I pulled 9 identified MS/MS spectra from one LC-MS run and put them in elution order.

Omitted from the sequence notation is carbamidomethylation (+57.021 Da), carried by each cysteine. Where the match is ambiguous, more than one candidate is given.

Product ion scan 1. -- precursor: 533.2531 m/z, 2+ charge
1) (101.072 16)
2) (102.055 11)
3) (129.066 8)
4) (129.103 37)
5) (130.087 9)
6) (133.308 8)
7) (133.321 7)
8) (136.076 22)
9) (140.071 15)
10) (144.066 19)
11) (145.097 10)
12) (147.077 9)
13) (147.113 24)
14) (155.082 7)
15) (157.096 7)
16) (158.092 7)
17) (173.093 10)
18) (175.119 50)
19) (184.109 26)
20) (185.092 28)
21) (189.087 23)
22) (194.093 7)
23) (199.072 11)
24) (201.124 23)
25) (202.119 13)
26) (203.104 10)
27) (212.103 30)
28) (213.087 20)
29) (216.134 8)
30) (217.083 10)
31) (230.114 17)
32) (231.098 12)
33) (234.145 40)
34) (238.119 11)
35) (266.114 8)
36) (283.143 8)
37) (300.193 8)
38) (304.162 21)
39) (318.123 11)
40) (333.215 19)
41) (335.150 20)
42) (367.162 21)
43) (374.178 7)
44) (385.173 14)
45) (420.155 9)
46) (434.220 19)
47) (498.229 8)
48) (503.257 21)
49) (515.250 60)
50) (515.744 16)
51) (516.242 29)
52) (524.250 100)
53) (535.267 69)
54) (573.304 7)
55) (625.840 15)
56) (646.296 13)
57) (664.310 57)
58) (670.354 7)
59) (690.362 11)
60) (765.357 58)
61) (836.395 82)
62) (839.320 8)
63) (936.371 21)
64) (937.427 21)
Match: QTATETVCR
Probability correct: 0.99
Precursor mass error: -0.4 ppm
Share of listed intensity explained: 52%
Taxon: Gallus gallus
Assigned peaks: precursor-H2O++ (524.250), y7+ (836.395), y4+ (535.267), y6+ (765.357), y5+ (664.310), y1+ (175.119), b2-H2O+ (212.103), internal TV (201.124), y2+ (335.150), b2-NH3+ (213.087), y3+ (434.220), b2+ (230.114), a1+ (101.072), b4-NH3+ (385.173), y5-H2O+ (646.296), a2+ (202.119), internal TE (231.098), E immonium (102.055), y2-NH3+ (318.123), internal TA-CO (145.097), internal TA (173.093), internal TE-CO (203.104), b3-H2O+ (283.143), y6-H2O++ (374.178), internal TA-H2O (155.082), y1-NH3+ (158.092)

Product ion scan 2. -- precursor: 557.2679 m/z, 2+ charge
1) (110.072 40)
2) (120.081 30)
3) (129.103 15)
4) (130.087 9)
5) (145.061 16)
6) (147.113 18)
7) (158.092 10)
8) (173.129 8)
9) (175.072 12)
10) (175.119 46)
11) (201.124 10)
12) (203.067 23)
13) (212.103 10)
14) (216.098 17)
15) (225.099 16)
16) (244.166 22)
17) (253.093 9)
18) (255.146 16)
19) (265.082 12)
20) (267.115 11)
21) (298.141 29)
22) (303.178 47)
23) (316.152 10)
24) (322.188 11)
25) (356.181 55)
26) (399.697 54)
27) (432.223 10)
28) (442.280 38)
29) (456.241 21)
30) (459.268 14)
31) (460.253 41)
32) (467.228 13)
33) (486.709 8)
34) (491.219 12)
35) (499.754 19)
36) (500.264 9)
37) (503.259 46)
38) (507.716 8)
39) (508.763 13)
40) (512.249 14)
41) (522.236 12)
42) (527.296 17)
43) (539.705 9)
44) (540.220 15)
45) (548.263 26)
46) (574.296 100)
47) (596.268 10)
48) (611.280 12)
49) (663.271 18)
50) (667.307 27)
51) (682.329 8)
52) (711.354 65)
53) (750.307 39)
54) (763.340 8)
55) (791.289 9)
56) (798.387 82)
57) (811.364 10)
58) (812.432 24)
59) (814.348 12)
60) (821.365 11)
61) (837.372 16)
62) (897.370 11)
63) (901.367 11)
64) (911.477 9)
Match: DSLSHAAEQR
Probability correct: 0.99
Precursor mass error: +0.2 ppm
Share of listed intensity explained: 56%
Taxon: Gallus gallus
Assigned peaks: y5+ (574.296), y7+ (798.387), y6+ (711.354), y6++ (356.181), y7++ (399.697), y2+ (303.178), y4+ (503.259), y1+ (175.119), H immonium (110.072), b3-H2O+ (298.141), precursor-H2O++ (548.263), b2+ (203.067), y8++ (456.241), y9++ (499.754), internal SH (225.099), b6+ (611.280), a2+ (175.072), b5-H2O+ (522.236), b8+ (811.364), y1-NH3+ (158.092), internal SL (201.124), b3+ (316.152), y3+ (432.223), y8+ (911.477), internal SL-CO (173.129)

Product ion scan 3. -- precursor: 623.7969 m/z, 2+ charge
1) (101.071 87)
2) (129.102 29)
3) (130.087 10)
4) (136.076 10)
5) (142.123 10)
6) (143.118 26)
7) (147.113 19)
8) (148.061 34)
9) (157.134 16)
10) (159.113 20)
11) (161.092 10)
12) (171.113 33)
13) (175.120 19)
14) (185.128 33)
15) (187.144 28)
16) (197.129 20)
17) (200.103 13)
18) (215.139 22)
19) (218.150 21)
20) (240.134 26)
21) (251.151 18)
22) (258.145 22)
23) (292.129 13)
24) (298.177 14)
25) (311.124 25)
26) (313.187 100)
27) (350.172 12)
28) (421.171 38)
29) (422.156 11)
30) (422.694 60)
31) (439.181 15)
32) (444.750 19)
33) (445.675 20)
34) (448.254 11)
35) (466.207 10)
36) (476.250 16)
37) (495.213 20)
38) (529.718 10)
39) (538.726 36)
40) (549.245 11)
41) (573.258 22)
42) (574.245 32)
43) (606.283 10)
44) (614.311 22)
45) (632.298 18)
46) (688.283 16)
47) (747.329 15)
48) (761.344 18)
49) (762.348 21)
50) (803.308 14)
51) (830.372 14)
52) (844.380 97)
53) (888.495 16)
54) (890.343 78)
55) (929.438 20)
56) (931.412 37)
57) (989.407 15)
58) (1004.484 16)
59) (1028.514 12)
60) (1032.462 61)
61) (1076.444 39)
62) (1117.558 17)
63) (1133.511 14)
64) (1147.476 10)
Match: LTTSPDQEAER
Probability correct: 0.99
Precursor mass error: -3.6 ppm
Share of listed intensity explained: 31%
Taxon: Gallus gallus
Assigned peaks: y7+ (844.380), Q immonium (101.071), y9+ (1032.462), y7++ (422.694), y8+ (931.412), a2+ (187.144), b2+ (215.139), b2-H2O+ (197.129), y1+ (175.120), y5+ (632.298), y6+ (747.329), y10+ (1133.511), b3-H2O+ (298.177), y8++ (466.207)

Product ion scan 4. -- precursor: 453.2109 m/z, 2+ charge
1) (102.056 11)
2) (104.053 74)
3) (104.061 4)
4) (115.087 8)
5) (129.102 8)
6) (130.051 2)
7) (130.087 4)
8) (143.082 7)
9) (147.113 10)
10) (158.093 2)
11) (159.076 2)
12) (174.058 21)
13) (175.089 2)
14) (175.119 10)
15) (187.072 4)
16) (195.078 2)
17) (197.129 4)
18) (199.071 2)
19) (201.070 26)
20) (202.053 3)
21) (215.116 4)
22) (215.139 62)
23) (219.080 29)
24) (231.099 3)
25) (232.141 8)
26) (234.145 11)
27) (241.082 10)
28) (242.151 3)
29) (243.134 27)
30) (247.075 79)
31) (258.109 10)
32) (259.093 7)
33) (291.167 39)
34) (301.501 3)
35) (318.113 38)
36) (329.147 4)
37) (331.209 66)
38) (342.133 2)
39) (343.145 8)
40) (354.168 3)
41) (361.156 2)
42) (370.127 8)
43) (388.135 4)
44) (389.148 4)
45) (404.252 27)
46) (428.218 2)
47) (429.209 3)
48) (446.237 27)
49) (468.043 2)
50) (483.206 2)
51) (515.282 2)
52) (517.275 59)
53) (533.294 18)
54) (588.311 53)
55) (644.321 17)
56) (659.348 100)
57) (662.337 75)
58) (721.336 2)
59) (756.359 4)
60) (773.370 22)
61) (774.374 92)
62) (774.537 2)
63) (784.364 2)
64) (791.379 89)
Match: MDAAADVGR
Probability correct: 0.99
Precursor mass error: -0.0 ppm
Share of listed intensity explained: 56%
Taxon: Gallus gallus
Assigned peaks: y7+ (659.348), y8+ (774.374), b2+ (247.075), M immonium (104.053), y3+ (331.209), y5+ (517.275), y6+ (588.311), b3+ (318.113), a2+ (219.080), y4+ (446.237), internal DAA (258.109), y1+ (175.119), y2+ (232.141), internal AA-CO (115.087), internal AA (143.082), y2-NH3+ (215.116), internal DA (187.072), internal DAAA (329.147), y8-H2O+ (756.359), b4+ (389.148), y4-NH3+ (429.209), y1-NH3+ (158.093), a4+ (361.156), internal DA-CO (159.076)

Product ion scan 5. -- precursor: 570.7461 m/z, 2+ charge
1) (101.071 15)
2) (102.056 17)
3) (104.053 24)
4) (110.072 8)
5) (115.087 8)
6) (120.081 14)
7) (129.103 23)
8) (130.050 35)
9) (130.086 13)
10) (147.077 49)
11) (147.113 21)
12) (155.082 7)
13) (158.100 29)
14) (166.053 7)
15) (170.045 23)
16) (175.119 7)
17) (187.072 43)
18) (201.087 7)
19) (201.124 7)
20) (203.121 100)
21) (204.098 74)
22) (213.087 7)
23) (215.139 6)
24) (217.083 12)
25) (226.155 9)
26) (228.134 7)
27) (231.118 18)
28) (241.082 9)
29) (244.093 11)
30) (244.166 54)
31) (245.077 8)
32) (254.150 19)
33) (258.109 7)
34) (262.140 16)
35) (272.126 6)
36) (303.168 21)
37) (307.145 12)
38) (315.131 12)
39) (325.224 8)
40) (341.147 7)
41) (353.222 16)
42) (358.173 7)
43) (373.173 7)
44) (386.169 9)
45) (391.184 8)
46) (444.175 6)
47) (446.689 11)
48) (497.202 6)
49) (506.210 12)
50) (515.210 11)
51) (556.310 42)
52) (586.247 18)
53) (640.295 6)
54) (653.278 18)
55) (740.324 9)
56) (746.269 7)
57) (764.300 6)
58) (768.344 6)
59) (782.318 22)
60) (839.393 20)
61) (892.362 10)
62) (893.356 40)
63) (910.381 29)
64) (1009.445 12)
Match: MVQEFDEDK
Probability correct: 0.99
Precursor mass error: -2.5 ppm
Share of listed intensity explained: 39%
Taxon: Gallus gallus
Assigned peaks: a2+ (203.121), y7-NH3+ (893.356), y7+ (910.381), M immonium (104.053), y1-H2O+ (129.103), y6+ (782.318), y1+ (147.113), b2+ (231.118), y5+ (653.278), E immonium (102.056), y2+ (262.140), Q immonium (101.071), F immonium (120.081), y1-NH3+ (130.086), y4+ (506.210), y8+ (1009.445), y7-H2O++ (446.689), y7-H2O+ (892.362), y3+ (391.184), y3-H2O+ (373.173), y6-H2O+ (764.300)

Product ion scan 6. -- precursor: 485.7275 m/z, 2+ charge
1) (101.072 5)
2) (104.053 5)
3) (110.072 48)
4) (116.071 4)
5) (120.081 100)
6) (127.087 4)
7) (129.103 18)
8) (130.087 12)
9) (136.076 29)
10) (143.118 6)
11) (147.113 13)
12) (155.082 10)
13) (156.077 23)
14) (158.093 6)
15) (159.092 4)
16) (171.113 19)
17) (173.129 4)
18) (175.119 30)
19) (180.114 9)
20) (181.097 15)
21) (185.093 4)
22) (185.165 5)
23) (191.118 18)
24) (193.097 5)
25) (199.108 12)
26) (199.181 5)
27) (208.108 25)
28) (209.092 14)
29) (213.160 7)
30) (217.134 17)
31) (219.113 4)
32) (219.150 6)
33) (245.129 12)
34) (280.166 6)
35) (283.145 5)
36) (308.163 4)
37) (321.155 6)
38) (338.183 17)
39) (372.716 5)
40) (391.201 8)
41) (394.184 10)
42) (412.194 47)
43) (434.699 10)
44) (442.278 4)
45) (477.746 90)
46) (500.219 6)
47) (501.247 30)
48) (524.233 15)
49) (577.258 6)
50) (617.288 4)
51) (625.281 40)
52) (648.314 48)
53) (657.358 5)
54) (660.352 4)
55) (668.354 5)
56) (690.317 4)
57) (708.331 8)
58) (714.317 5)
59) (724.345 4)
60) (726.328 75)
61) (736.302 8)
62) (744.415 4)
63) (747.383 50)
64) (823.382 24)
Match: FPTTSMMR
Probability correct: 0.99
Precursor mass error: -0.8 ppm
Share of listed intensity explained: 35%
Assigned peaks: F immonium (120.081), y6+ (726.328), y7++ (412.194), y5+ (625.281), y1+ (175.119), y7+ (823.382), a2+ (217.134), y4+ (524.233), b2+ (245.129), y1-NH3+ (158.093), M immonium (104.053)

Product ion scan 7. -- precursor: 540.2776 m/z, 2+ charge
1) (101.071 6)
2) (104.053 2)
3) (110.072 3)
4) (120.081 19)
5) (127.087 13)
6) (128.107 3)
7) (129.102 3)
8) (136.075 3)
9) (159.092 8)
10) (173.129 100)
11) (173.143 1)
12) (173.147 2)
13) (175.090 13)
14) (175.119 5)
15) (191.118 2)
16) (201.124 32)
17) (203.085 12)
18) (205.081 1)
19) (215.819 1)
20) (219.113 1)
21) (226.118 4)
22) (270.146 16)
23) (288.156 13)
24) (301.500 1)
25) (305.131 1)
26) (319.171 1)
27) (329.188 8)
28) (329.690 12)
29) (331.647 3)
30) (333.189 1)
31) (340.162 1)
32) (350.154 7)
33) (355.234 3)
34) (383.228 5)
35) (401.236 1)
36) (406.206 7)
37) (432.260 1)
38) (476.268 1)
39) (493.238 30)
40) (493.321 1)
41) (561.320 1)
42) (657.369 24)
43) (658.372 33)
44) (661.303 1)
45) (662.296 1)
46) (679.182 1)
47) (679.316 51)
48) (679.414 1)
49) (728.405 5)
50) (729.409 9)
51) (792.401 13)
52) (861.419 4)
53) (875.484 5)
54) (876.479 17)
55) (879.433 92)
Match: TVSLWSSSGR
Probability correct: 0.99
Precursor mass error: -0.1 ppm
Share of listed intensity explained: 64%
Taxon: Gallus gallus
Assigned peaks: a2+ (173.129), y8+ (879.433), y6+ (679.316), b2+ (201.124), y5+ (493.238), b3-H2O+ (270.146), y7+ (792.401), b3+ (288.156), W immonium (159.092), y4+ (406.206), y1+ (175.119), b4-H2O+ (383.228), y8-H2O+ (861.419), y6-NH3++ (331.647), y6-H2O+ (661.303), y6-NH3+ (662.296), y6++ (340.162), b4+ (401.236), y3+ (319.171)

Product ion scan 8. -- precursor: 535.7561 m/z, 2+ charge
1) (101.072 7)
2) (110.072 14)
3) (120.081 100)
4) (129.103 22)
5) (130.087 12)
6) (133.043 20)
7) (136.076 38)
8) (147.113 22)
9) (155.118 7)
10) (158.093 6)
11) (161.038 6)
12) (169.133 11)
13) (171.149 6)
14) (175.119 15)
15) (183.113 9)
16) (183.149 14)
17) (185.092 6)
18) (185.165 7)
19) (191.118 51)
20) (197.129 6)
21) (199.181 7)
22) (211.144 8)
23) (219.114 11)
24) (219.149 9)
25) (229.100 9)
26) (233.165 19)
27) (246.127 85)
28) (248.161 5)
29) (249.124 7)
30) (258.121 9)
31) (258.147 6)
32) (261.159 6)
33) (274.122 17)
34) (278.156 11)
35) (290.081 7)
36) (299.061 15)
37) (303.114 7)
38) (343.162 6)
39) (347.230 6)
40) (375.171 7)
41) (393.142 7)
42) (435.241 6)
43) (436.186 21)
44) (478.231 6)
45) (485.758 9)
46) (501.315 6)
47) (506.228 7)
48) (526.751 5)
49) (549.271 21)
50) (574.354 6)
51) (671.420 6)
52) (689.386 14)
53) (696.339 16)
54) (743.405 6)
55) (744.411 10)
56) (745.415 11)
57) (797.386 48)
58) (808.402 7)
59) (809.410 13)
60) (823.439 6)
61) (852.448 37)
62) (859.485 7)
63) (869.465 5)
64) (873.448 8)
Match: CLTFLCEK
Probability correct: 0.99
Precursor mass error: +3.7 ppm
Share of listed intensity explained: 48%
Taxon: Gallus gallus
Assigned peaks: F immonium (120.081), a2+ (246.127), y6+ (797.386), y1+ (147.113), y1-H2O+ (129.103), y3+ (436.186), y4+ (549.271), a1+ (133.043), internal FL-CO (233.165), b2+ (274.122), y5+ (696.339), y1-NH3+ (130.087), internal CE (290.081), b3+ (375.171), internal TF (249.124), internal FL (261.159), y2-H2O+ (258.147), precursor-H2O++ (526.751)
Probable second peptide in the scan: AFYDNLVTK, charge 2, m/z 535.78; its peaks: b2+ (219.114), y2+ (248.161), y3+ (347.230), y5+ (574.354), y6+ (689.386), y7+ (852.448)

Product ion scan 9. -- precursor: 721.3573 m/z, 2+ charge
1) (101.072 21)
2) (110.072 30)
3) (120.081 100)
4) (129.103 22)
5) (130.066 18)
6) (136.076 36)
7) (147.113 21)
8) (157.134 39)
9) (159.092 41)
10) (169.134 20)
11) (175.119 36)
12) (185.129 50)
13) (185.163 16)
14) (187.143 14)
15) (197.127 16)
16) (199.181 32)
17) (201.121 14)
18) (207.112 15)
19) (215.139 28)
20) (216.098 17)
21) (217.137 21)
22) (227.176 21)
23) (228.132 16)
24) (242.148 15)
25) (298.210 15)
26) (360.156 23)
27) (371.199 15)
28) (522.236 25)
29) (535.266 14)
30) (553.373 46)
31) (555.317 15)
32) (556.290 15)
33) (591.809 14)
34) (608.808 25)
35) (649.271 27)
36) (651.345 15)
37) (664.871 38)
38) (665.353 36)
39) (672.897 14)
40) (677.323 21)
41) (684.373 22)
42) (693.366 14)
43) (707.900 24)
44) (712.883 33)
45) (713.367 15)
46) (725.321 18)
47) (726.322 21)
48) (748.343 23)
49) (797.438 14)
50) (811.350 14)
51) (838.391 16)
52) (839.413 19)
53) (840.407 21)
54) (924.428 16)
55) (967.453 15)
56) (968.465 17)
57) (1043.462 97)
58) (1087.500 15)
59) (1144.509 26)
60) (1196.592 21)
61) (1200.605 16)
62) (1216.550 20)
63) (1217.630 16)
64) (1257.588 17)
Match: AILTPNYMEFSR
Probability correct: 0.90
Precursor mass error: -4.9 ppm
Share of listed intensity explained: 30%
Taxon: Gallus gallus
Assigned peaks: F immonium (120.081), y8+ (1043.462), b2+ (185.129), a2+ (157.134), Y immonium (136.076), y1+ (175.119), y9+ (1144.509), y8++ (522.236), y11-NH3++ (677.323), y10+ (1257.588), b3+ (298.210)

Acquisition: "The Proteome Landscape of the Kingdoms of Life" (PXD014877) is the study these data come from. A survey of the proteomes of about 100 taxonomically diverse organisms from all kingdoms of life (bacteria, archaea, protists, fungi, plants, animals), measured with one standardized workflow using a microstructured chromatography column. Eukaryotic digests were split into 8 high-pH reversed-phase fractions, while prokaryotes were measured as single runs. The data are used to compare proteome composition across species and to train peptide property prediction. Peptides were produced with trypsin as the protease. The mass spectrometer used was Q Exactive, with HCD as the fragmentation method.